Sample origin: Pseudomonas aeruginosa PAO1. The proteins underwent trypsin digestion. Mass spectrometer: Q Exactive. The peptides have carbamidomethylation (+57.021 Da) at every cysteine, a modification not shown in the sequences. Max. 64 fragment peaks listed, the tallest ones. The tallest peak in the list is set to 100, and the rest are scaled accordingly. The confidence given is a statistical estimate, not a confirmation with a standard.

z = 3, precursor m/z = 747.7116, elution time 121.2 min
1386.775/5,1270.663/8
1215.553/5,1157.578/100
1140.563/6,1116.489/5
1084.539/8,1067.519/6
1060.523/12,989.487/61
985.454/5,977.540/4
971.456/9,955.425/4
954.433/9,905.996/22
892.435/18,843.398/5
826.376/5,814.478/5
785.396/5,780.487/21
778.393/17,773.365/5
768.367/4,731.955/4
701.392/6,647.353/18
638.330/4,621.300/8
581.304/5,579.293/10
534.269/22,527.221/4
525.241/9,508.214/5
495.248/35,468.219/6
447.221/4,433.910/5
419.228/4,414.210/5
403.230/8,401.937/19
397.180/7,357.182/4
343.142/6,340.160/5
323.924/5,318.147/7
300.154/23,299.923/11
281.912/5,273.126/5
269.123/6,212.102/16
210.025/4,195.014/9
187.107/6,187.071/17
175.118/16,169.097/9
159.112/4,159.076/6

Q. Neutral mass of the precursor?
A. Neutral mass: 2240.113 Da; formula: (m/z − 1.00728) × 3.

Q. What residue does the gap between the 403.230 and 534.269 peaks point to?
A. The residue matching the gap of 131.039 is methionine (M), residue mass 131.040.

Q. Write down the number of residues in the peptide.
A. 21 residues long.

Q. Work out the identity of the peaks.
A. 175.118 -> y1 +R, 403.230 -> y3 +ID, 534.269 -> y4 +M, 647.353 -> y5 +L, 778.393 -> y6 +M, 892.435 -> y7 +N, 989.487 -> y8 +P, 495.248 -> y8 2+, 1060.523 -> y9 +A, 1157.578 -> y10 +P, 579.293 -> y10 2+, 1270.663 -> y11 +L, 187.071 -> b2 +GE, 300.154 -> b3 +L, 447.221 -> b4 +F, 843.398 -> b9, 971.456 -> b10 +Q, 1084.539 -> b11 +L, 826.376 -> b9-NH3, 954.433 -> b10-NH3, 1067.519 -> b11-NH3, 159.076 -> a2, 419.228 -> a4, 169.097 -> int. PA, 212.102 -> int. PN, 269.123 -> int. PGN, 340.160 -> int. PGNA, 343.142 -> int. PNM, 468.219 -> int. PGNAQ, 581.304 -> int. PGNAQL

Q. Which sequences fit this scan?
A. GELFGPGNAQLPAPNMLMIDR
Posterior probability: 99%

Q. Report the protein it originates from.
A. 3-hydroxydecanoyl-[acyl-carrier-protein] dehydratase (fabA, O33877), residues 18 to 38.